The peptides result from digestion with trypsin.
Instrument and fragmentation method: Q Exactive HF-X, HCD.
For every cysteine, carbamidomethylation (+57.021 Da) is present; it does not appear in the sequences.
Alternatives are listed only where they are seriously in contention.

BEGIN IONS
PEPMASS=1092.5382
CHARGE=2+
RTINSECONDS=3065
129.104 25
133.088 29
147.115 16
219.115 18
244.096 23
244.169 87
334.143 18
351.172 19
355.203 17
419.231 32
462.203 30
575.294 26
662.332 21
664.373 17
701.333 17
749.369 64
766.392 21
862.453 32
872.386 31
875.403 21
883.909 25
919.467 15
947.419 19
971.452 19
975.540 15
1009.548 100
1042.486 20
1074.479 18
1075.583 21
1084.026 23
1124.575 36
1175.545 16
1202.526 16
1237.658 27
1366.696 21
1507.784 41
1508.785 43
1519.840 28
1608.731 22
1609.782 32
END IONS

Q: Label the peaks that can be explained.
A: 147.115 [y1] | 244.169 [y2] | 664.373 [y5] | 1009.548 [y8] | 1124.575 [y9] | 1237.658 [y10] | 1366.696 [y11] | 1609.782 [y13] | 219.115 [b2] | 334.143 [b3] | 462.203 [b4] | 575.294 [b5] | 947.419 [b8] | 1175.545 [b10] | 129.104 [y1-H2O] | 355.203 [y3-H2O] | 1042.486 [b9-H2O] | 1084.026 [precursor-NH3++] | 244.096 [int DQ]

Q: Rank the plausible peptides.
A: AFDQLDQEIDPTFKYEPK
Match confidence: good

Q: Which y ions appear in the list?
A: y1, y2, y5, y8, y9, y10, y11 and y13.

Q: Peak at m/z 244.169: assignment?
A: That's y2 at m/z 244.169, in other words the last 2 residues (PK), charge 1+.

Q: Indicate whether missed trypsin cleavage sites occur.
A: No cut occurred after K14, so the count is 1.

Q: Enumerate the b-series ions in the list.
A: b2, b3, b4, b5, b8 and b10.